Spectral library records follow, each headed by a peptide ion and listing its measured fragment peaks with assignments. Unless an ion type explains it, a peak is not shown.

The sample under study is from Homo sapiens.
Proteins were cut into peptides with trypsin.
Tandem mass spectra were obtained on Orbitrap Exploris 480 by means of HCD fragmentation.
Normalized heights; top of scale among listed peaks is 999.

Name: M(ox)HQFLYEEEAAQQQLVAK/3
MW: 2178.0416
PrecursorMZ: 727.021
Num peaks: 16
129.10 371 y1-H2O
130.09 119 y1-NH3
136.08 999 Y immonium
147.11 496 y1
171.11 109 VA internal
201.12 210 y2-NH3
218.15 237 y2
259.09 223 EE internal
285.10 143 b2
317.22 123 y3
413.16 128 b3
422.16 124 YEE internal
560.23 151 b4
673.32 198 b5
836.38 240 b6
885.52 168 y8
Confidence: very high

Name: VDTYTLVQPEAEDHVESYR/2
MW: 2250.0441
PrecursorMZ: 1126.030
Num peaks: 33
175.12 33 y1
237.12 39 TY-CO internal
265.12 56 TY internal
298.14 58 b3-H2O
314.21 33 TLV internal
316.15 102 b3
348.16 54 TYT-H2O internal
366.17 40 TYT internal
425.21 78 y3
481.19 45 DTYT internal
544.24 35 y9-H2O 2+
562.25 126 b5-H2O
580.26 59 b5
666.30 66 y11 2+
675.33 143 b6-H2O
693.35 109 b6
721.81 76 y12-NH3 2+
774.40 41 b7-H2O
790.38 281 y6
792.41 46 b7
836.40 32 y14 2+
905.41 54 y7
1105.50 78 y9
1234.53 36 y10
1235.54 36 y10 M+1
1313.58 46 y11-H2O
1331.59 999 y11
1441.63 74 y12-H2O
1442.63 210 y12-NH3
1459.64 347 y12
1558.71 303 y13
1671.80 79 y14
1772.85 47 y15
Confidence: very high

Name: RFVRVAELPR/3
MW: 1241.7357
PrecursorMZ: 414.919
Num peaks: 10
175.12 181 y1
320.71 444 b5-H2O 2+
329.72 83 b5 2+
365.23 240 b6 2+
420.75 115 y7 2+
640.41 250 b5-H2O
658.42 999 b5
729.46 649 b6
840.50 115 y7
858.50 169 b7
Confidence: high

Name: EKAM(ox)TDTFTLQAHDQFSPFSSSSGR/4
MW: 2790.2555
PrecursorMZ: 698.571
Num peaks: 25
120.08 659 F immonium
175.12 61 y1
217.13 281 PF-CO internal
240.13 262 b2-H2O
245.13 97 PF internal
258.14 140 b2
319.17 92 y3
329.18 53 b3
332.16 90 FSP internal
403.69 110 y8-H2O 2+
406.20 218 y4
412.70 385 y8 2+
493.24 388 y5
512.23 41 b9-H2O 2+
521.23 53 b9 2+
580.27 999 y6
709.33 70 y7-H2O
727.34 430 y7
793.34 62 b7
824.39 561 y8
867.39 284 b15 2+
975.44 187 b17-H2O 2+
984.44 135 b17 2+
1023.45 40 b9-H2O
1041.46 49 b9
Confidence: very high

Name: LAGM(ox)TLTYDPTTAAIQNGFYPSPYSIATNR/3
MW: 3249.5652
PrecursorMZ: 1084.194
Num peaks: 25
120.08 118 F immonium
136.08 129 Y immonium
175.12 39 y1
242.15 77 b3
243.11 42 QN internal
289.16 41 y2
300.13 47 QNG internal
390.21 83 y3
461.25 179 y4
490.23 68 b5
553.28 75 y10 2+
574.33 54 y5
585.31 54 b6-H2O
634.82 90 y11 2+
661.36 107 y6
921.48 106 y8
982.46 128 b9
1008.51 82 y9
1105.56 999 y10
1180.57 42 b11
1268.63 235 y11
1415.69 53 y12
1423.67 72 b14
1472.71 114 y13
1586.77 51 y14
Confidence: very high

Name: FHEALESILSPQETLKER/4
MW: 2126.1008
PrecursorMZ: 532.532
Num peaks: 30
120.08 143 F immonium
173.13 189 SI-CO internal
175.12 104 y1
201.12 128 SI internal
226.12 126 PQ internal
257.14 29 a2
285.13 173 b2
314.21 31 SIL internal
334.19 89 y8 3+
355.16 30 PQE internal
364.17 27 b6 2+
414.18 113 b3
432.26 68 y3
443.74 68 y7-NH3 2+
452.25 74 y7 2+
485.22 123 b4
500.77 999 y8 2+
544.29 501 y9 2+
598.30 184 b5
600.83 158 y10 2+
646.39 152 y5
727.34 122 b6
775.43 245 y6
796.36 216 b7-H2O
814.37 175 b7
903.49 169 y7
909.44 65 b8-H2O
927.46 32 b8
1000.54 166 y8
1087.58 43 y9
Confidence: very high